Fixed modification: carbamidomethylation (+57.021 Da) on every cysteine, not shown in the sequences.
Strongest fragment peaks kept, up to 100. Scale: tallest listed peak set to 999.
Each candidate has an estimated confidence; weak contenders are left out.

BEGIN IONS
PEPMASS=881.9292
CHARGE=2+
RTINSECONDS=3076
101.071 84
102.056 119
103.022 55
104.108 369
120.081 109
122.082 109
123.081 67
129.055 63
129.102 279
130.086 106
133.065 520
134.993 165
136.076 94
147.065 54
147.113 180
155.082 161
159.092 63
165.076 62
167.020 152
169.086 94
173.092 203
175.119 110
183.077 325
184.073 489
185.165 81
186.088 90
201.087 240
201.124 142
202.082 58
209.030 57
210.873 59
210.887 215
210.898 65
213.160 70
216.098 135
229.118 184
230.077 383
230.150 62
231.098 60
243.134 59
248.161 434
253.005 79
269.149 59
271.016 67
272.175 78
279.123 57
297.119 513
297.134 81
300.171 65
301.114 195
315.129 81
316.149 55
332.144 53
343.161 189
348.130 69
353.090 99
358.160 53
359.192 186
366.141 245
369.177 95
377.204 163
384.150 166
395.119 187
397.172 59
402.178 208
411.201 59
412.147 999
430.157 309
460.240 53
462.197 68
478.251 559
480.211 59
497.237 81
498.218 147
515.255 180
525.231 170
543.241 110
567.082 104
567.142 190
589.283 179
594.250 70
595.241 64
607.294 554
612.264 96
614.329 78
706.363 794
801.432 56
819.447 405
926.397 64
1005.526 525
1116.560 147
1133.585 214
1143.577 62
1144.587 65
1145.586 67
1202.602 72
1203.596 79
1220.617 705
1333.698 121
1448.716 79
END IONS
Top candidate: EANDLSQWIVETETK
P(correct): 0.99
Modifications: none
Chemical formula: C76H119N19O29
Cleavages seen: 13 of 14
Peaks accounted for: y(1) (147.113), y(2) (248.161), y(3) (377.204), y(4) (478.251), y(5) (607.294), y(6) (706.363), y(7) (819.447), y(8) (1005.526), y(9) (1133.585), y(10) (1220.617), y(11) (1333.698), y(12) (1448.716), b(2) (201.087), b(3) (315.129), b(4) (430.157), b(5) (543.241), y(1)-H2O (129.102), y(1)-NH3 (130.086), y(2)-H2O (230.150), y(3)-H2O (359.192), y(4)-H2O (460.240), y(5)-H2O (589.283), y(7)-H2O (801.432), y(9)-NH3 (1116.560), y(10)-H2O (1202.602), y(10)-NH3 (1203.596), b(2)-H2O (183.077), b(3)-H2O (297.119), b(4)-H2O (412.147), b(5)-H2O (525.231), b(6)-H2O (612.264), b(8)-H2O (926.397), a(1) (102.056), a(2) (173.092), internal IV-CO (185.165), internal AN (186.088), internal LS (201.124), internal ND-CO (202.082), internal IV (213.160), internal SQ (216.098), internal DL (229.118), internal ND (230.077), internal ET (231.098), internal WI-CO (272.175), internal WI (300.171), internal AND (301.114), internal DLS (316.149), internal TET (332.144), internal NDL (343.161), internal SQW (402.178), imm(Q) (101.071), imm(W) (159.092)

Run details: This one is from Macrostomum lignano. Sample details: strain: DV1. The sample was digested using trypsin. MS instrument: Q Exactive | fragmentation: HCD.